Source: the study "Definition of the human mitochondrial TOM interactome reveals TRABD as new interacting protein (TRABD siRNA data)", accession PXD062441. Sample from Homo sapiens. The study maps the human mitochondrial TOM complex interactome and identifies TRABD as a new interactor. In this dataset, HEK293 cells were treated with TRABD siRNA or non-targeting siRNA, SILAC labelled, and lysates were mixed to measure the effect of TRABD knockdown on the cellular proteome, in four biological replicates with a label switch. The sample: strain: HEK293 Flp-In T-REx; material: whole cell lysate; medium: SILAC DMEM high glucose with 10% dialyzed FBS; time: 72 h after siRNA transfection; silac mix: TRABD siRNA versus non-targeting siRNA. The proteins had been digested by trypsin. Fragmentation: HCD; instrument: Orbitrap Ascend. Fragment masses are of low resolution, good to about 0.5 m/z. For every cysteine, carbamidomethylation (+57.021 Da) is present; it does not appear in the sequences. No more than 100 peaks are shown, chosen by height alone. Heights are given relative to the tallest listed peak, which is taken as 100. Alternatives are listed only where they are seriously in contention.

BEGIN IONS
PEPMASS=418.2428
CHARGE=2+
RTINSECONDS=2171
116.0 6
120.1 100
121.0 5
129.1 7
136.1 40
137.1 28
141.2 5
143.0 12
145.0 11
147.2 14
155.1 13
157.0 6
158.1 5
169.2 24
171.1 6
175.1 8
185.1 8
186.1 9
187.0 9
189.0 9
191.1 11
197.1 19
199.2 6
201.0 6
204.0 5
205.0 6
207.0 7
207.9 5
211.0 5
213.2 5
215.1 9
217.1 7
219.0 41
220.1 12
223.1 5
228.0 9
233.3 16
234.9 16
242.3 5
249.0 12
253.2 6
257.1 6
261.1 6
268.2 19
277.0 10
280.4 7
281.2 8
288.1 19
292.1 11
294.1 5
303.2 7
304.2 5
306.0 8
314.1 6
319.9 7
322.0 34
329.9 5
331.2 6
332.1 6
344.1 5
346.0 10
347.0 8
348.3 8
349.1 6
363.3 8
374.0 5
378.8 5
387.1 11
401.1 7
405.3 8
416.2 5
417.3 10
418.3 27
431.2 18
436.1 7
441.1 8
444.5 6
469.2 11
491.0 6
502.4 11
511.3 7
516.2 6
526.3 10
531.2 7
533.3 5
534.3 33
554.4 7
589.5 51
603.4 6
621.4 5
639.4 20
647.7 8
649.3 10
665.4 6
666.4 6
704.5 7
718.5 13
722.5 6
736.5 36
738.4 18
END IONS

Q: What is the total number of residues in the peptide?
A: 7 amino acid residues.

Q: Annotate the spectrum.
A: y1 (155.1) | y2 (268.2) | y3 (431.2) | y4 (502.4) | y5 (589.5) | y6 (736.5) | b4 (405.3) | b4-18 (387.1) | a2 (219.0) | imm F (120.1) | imm Y (136.1)

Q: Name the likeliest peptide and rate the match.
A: VFSAYIK(+8)
Confidence in the match: 99%
Alternative assignments: none

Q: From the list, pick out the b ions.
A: b4.